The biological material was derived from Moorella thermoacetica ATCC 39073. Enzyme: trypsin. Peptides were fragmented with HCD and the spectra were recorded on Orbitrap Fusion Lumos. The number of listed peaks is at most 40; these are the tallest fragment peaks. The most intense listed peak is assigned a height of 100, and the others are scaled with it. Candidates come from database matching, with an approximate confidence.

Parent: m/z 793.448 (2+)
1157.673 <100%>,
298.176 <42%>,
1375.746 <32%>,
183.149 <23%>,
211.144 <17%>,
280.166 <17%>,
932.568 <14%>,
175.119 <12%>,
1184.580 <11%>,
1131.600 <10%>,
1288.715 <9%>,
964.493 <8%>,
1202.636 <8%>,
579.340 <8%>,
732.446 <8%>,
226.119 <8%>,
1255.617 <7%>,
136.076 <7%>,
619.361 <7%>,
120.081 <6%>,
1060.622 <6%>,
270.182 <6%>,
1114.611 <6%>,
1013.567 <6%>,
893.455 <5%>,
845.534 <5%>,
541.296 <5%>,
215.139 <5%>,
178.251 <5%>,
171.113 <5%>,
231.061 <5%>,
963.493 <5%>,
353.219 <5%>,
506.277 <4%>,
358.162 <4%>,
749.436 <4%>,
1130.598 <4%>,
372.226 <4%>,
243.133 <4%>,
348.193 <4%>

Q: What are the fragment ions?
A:
1157.673  y10+
298.176  b3+
1375.746  y12+
183.149  a2+
211.144  b2+
280.166  b3-H2O+
932.568  y8+
175.119  y1+
1288.715  y11+
579.340  y10++
732.446  y6+
226.119  PQ internal
619.361  y5+
1060.622  y9+
270.182  a3+
845.534  y7+
506.277  y4+

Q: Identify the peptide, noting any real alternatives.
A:
1. PLSMPQSLILLMSR	0.99

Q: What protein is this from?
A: Ornithine carbamoyltransferase (Moth_1996, Q2RGZ7), residues 176 to 189 (not unique: other genes encoding it, 1).

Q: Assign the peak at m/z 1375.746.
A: It is y12+ at m/z 1375.746: the last 12 residues (SMPQSLILLMSR), charge 1+.

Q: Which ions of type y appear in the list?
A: y1, y4, y5, y6, y7, y8, y9, y10, y11 and y12.

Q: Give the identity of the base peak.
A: The peak at m/z 1157.673 comes from y10+, that is, the last 10 residues (PQSLILLMSR), charge 1+.